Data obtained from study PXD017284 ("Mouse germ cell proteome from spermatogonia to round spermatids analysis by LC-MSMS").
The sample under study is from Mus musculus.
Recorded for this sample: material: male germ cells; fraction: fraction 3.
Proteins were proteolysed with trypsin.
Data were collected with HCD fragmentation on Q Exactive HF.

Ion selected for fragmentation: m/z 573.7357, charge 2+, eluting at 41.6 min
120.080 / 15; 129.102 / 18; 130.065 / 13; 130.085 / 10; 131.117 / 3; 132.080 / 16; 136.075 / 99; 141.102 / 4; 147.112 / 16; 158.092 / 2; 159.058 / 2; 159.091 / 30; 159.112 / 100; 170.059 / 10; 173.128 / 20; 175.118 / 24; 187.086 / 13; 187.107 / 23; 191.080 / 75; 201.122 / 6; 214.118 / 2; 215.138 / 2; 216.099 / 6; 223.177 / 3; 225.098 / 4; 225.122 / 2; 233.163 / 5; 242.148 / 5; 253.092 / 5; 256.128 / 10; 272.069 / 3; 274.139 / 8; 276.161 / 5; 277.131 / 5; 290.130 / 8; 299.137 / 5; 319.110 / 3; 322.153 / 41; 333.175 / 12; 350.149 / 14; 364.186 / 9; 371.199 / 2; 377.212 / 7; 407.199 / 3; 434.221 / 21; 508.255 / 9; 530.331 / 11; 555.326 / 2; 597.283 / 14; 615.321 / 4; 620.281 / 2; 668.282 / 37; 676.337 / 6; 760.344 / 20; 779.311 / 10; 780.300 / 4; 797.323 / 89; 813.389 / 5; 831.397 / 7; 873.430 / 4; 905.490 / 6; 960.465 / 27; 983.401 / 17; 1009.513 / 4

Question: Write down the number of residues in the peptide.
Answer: 8 residues in total.

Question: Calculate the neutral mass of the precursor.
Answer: The value is 1145.457 Da, the product of (m/z − 1.00728) and 2.

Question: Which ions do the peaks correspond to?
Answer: 175.118 is y1, 377.212 is y3, 508.255 is y4, 668.282 is y5, 797.323 is y6, 983.401 is y7, 350.149 is b2, 158.092 is y1-NH3, 779.311 is y6-H2O, 780.300 is y6-NH3, 322.153 is a2, 136.075 is imm. Y, 159.091 is imm. W

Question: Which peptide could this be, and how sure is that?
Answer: YWEC[Carbamidomethyl]MTTR
How sure: 0.99

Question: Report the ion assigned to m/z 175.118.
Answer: That peak, m/z 175.118, is y1: the last residue (R), charge 1+.

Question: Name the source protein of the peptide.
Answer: Set1/Ash2 histone methyltransferase complex subunit ASH2 (Ash2l, Q91X20), residues 199 to 206.